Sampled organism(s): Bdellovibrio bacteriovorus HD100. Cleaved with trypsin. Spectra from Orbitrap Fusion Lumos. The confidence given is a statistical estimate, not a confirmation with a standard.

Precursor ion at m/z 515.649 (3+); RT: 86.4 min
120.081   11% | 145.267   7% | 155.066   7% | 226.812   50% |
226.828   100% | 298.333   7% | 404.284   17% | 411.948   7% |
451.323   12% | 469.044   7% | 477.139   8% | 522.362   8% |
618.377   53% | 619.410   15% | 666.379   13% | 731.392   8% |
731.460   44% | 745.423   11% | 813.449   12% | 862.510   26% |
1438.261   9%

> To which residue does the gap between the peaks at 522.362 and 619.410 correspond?
The spacing comes out at 97.048. That corresponds to proline (P), residue mass 97.053.

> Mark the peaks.
451.323 (y1+ +K[+304.2071]); 522.362 (y2+ +A); 619.410 (y3+ +P); 404.284 (b1+ +[+304.2071]-V); 666.379 (b3+ +FD); 813.449 (b4+ +F); 120.081 (imm F)

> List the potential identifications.
[+304.2071]-VFDFIPAK[+304.2071] - 99%

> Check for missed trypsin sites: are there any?
Missed sites: 0.

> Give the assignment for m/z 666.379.
Assignment for m/z 666.379: b3+, i.e. the first 3 residues (VFD), charge 1+.